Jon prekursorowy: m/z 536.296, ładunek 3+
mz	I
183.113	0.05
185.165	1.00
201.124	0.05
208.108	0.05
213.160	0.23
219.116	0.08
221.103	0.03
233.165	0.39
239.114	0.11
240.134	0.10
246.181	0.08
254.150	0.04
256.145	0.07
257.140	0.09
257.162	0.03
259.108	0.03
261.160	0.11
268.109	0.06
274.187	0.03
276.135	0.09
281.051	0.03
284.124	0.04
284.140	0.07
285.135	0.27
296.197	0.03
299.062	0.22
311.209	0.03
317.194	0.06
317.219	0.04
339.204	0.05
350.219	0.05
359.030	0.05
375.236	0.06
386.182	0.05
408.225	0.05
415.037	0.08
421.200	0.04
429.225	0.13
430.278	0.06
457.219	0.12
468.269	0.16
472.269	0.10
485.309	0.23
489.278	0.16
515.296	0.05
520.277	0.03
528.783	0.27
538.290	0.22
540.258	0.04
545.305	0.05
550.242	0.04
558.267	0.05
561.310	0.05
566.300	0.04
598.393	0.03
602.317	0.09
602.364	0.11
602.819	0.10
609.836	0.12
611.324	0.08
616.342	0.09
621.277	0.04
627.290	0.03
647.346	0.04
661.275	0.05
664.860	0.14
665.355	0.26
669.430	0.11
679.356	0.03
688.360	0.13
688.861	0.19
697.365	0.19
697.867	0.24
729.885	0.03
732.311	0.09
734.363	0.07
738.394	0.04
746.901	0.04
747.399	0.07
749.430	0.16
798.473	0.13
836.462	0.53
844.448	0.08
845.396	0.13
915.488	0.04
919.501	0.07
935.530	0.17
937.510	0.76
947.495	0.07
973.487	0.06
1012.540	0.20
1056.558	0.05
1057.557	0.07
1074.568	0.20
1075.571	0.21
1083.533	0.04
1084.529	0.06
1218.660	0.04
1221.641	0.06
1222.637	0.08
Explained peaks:
246.181  y2 +VK
317.219  y3 +A
485.309  y5 +PA
598.393  y6 +L
669.430  y7 +A
798.473  y8 +E
935.530  y9 +H
468.269  y9^2
561.310  y10^2 +W
1218.660  y11 +P
609.836  y11^2
747.399  y13^2 +FQ
261.160  b2 +LF
664.860  y12-H2O^2
665.355  y12-NH3^2
738.394  y13-H2O^2
233.165  a2
Best hit: LFQPWHEALPAAVK
Confidence: almost certain, 99%
Modifications: none
Calculated mass: 1605.8667 Da
Share of listed intensity explained: 19%
Backbone bonds with an ion: 11 of 13
Protein match: CobN protein, putative (CT0418, Q8KFA9)
Position in protein: 462-475
Taxon: Chlorobaculum tepidum
Precursor neutral mass: 1605.866 Da
Order not fixed by the main ion series: P10-A11, V13-K14
Likely co-fragmented peptide: LVTAFHTSFLNTVR (3+), giving b2 213.160, y2 274.187, y3 375.236, y4 489.278, y5 602.364, y6 749.430, y7 836.462, y8 937.510, y9 1074.568, y10 1221.641

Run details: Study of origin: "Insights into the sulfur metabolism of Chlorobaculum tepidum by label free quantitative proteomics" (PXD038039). This sample is of Chlorobaculum tepidum TLS origin. Recorded for this sample: material: whole cell lysate; time: 40 hours post incubation. The digestion used trypsin. Spectra were acquired by HCD fragmentation.